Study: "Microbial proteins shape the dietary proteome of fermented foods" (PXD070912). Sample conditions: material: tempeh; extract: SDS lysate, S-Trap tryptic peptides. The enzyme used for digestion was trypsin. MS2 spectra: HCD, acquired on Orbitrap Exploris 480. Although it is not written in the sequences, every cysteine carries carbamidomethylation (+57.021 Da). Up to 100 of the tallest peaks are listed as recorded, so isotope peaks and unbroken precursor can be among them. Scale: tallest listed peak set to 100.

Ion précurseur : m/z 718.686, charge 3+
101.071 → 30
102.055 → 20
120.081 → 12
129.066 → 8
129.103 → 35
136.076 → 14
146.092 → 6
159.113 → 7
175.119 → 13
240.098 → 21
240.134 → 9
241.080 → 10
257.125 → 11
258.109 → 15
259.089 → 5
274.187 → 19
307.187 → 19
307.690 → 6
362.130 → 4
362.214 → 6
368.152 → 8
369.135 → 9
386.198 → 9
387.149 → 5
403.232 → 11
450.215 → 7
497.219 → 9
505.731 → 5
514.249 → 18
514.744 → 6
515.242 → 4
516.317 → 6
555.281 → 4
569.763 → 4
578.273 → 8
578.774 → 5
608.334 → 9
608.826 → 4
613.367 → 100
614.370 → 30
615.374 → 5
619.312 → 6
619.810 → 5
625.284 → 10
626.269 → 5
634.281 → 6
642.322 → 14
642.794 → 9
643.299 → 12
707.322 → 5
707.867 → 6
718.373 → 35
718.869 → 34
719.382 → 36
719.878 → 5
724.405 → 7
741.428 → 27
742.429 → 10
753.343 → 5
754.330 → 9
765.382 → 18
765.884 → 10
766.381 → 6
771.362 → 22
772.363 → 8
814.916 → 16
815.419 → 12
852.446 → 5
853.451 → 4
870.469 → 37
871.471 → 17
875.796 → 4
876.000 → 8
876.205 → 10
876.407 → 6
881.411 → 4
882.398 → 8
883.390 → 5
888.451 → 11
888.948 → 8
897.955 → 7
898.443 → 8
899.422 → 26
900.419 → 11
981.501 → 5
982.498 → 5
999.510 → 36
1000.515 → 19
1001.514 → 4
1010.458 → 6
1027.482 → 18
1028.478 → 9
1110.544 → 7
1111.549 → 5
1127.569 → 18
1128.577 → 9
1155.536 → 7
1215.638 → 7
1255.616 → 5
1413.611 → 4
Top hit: KEQQQEQQQEEQPLEVR
ID confidence: 99%
Mods: none | Formula: C88H144N28O35 | Monoisotopic mass: 2153.0349 Da | Intensity explained: 65% | Bonds covered: 13 of 16 | Termini: one end was not made by the enzyme | Stretches of unproven order: K1-Q3
Identified fragments: 101.07 [Imm-Q], 102.06 [Imm-E], 175.12 [y_1], 240.10 [internal-EQ-H2O], 240.13 [b_2-H2O], 257.13 [internal-QQ], 258.11 [internal-EQ], 274.19 [y_2], 307.19 [y_5^2], 307.69 [y_5^2 13C], 362.21 [y_6-H2O^2], 386.20 [b_3], 387.15 [internal-QEE], 403.23 [y_3], 450.22 [b_7^2], 505.73 [b_8-NH3^2], 514.25 [b_8^2], 516.32 [y_4], 555.28 [y_9-H2O^2], 569.76 [b_9-NH3^2], 578.27 [b_9^2], 578.77 [b_9^2 13C], 613.37 [y_5], 614.37 [y_5 13C], 615.37 [y_5 13C2], 619.31 [y_10-H2O^2], 619.81 [y_10-H2O^2 13C], 634.28 [b_10-NH3^2], 642.32 [b_5], 642.79 [b_10^2], 643.30 [b_10^2 13C], 707.32 [b_11^2], 724.41 [y_6-NH3], 741.43 [y_6], 742.43 [y_6 13C], 754.33 [b_6-NH3], 771.36 [b_6], 772.36 [b_6 13C], 870.47 [y_7], 871.47 [y_7 13C], 876.41 [b_14^2], 881.41 [b_7-H2O], 882.40 [b_7-NH3], 899.42 [b_7], 900.42 [b_7 13C], 981.50 [y_8-H2O], 982.50 [y_8-H2O 13C], 999.51 [y_8], 1000.52 [y_8 13C], 1001.51 [y_8 13C2], 1010.46 [b_8-NH3], 1027.48 [b_8], 1028.48 [b_8 13C], 1110.54 [y_9-NH3], 1111.55 [y_9-NH3 13C], 1127.57 [y_9], 1128.58 [y_9 13C], 1155.54 [b_9], 1255.62 [y_10], 1413.61 [b_11]